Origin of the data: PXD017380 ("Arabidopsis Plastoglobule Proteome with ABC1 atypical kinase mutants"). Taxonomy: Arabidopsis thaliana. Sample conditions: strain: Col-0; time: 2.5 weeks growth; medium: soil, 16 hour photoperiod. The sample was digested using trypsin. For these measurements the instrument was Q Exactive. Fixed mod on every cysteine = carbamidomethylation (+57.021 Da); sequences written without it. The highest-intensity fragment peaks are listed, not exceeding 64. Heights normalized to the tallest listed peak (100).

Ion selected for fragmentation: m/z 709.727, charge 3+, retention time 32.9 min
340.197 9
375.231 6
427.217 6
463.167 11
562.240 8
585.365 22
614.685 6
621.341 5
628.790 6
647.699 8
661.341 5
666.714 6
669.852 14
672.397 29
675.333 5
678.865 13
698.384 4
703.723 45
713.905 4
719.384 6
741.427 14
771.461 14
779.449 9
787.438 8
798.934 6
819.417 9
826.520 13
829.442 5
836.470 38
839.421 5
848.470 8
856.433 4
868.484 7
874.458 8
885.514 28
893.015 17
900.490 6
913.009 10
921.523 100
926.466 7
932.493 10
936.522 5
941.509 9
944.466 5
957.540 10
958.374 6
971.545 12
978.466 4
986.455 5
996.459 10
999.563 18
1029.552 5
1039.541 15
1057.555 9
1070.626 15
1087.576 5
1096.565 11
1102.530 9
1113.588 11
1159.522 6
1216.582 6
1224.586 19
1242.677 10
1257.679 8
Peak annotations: y3 +EVK = 375.23; y5 +PI = 585.37; y6 +S = 672.40; y7 +V = 771.46; y8 +N = 885.51; y10 +GK = 1070.63; y14++ = 779.45; y15++ +N = 836.47; y16++ +L = 893.02; y17++ +G = 921.52; y17+++ = 614.69; y19++ +GV = 999.56; y19+++ = 666.71; b9 = 944.47; b10 +I = 1057.56; b12 +GK = 1242.68; b13++ +N = 678.87; b18++ = 941.51; y8-NH3 = 868.48; y17-NH3++ = 913.01; b8-H2O = 839.42; b9-H2O = 926.47; b10-H2O = 1039.54; b11-H2O = 1096.57; b13-H2O++ = 669.85; b14-H2O++ = 719.38; b18-H2O++ = 932.49; a10 = 1029.55; precursor-H2O+++ = 703.72
Match: EGVGLNMRSIGKNVSPIEVK (99%)
Mods: none; Molecular formula: C91H159N27O29S; Theoretical neutral mass: 2126.1518 Da; Matched intensity: 64%; Bonds covered: 13 of 19; Observed mass: 2126.159 Da; Residues the ladder does not order: G2-V3, M7-S9, G11-K12, P16-I17, V19-K20